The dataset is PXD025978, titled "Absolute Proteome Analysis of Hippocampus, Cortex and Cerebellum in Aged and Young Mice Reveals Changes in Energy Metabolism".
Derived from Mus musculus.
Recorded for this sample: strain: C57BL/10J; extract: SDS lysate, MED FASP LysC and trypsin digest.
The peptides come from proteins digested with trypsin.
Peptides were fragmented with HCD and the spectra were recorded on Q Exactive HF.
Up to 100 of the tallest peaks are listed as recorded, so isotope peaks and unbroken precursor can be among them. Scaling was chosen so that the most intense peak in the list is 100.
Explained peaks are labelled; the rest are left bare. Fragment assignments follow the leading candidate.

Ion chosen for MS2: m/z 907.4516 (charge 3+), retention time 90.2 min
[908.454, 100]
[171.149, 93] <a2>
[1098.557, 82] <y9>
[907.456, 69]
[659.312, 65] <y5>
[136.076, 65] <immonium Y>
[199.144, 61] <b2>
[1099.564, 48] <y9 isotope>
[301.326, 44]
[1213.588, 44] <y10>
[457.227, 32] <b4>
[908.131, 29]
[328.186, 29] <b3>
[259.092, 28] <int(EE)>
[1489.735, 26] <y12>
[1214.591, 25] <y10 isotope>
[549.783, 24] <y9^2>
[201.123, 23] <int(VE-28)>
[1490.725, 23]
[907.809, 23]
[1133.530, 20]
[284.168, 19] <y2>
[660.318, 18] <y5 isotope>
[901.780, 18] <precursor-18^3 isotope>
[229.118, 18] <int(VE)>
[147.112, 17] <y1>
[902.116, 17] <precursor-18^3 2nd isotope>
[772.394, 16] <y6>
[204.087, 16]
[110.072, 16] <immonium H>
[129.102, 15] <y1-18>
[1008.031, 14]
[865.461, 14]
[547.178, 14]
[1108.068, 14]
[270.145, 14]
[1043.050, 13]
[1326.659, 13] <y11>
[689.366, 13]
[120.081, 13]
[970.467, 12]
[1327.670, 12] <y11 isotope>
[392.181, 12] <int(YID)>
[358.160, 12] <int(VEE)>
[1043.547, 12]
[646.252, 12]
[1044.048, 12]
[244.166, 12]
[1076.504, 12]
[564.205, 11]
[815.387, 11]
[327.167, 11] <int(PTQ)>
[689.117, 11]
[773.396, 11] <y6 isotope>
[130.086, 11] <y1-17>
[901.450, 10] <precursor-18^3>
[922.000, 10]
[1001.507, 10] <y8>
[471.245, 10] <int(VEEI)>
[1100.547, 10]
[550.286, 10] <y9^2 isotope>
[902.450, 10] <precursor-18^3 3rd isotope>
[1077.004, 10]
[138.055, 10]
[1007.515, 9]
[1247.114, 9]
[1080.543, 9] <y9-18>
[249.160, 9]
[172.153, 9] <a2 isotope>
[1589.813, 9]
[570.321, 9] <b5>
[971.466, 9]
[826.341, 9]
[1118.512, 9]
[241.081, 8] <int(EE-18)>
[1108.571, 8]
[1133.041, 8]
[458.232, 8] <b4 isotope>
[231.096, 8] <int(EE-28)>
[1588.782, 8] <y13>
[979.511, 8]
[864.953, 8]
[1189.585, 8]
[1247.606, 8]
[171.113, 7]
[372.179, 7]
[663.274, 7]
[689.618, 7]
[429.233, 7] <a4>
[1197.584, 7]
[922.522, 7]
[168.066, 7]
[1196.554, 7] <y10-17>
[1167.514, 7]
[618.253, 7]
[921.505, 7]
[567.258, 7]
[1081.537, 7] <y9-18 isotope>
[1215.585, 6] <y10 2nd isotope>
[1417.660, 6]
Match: VVEEINGNNYVYIDPTQLPYDHK (very likely)
Formula: C123H182N30O40
Monoisotopic mass: 2719.3130 Da
Precursor mass error: +7.4 ppm
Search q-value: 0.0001
Order taken from the database: N6-Y10, T16-Q17, P19-D21